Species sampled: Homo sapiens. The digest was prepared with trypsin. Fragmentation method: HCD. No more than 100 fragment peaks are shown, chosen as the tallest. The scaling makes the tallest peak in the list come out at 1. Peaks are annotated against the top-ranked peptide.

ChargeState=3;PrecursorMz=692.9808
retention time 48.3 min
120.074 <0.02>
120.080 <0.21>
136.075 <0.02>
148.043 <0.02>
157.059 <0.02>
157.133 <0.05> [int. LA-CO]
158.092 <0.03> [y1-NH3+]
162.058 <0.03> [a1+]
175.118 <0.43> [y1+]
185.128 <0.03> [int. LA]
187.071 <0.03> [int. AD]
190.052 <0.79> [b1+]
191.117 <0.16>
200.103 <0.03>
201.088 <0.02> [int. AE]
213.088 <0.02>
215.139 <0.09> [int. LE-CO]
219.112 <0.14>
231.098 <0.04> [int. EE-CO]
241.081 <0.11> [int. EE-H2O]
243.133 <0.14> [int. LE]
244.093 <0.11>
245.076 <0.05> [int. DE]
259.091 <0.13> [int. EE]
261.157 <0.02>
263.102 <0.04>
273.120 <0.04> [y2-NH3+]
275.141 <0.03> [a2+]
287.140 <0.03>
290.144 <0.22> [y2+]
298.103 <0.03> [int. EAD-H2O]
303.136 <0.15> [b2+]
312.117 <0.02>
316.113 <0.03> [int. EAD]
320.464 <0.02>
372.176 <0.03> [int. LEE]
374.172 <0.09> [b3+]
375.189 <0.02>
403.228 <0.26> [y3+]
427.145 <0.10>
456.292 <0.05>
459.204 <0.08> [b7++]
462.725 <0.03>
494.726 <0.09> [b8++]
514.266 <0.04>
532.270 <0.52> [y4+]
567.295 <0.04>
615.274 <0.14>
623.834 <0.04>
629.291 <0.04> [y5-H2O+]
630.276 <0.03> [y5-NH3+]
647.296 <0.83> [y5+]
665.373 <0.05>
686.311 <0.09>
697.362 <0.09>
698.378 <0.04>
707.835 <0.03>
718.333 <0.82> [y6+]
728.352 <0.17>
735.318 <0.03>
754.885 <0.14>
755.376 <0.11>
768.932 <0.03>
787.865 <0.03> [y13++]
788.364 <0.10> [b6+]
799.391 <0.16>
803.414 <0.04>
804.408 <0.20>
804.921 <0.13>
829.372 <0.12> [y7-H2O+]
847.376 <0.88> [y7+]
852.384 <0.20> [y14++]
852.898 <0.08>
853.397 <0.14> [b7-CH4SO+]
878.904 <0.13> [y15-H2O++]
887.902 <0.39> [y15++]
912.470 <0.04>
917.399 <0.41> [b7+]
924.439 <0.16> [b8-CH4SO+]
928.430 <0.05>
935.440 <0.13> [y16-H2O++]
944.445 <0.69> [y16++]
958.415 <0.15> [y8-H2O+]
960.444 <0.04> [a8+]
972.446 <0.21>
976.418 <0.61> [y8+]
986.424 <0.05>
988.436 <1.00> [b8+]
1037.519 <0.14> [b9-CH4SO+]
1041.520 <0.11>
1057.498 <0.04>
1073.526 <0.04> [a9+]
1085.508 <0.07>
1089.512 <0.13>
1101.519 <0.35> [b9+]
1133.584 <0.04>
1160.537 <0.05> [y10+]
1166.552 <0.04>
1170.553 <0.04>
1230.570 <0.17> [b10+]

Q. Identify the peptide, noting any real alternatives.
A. [Acetyl]-M[Oxidation]LAEREEALEEADELDR, probability 99%

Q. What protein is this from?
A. Nucleolar protein 12 (NOL12, Q9UGY1), residues 71 to 87.

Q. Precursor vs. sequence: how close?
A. The error is -5.4 ppm, given a calculated m/z of 692.9845.

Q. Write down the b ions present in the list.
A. b1, b2, b3, b6, b7, b8, b9 and b10.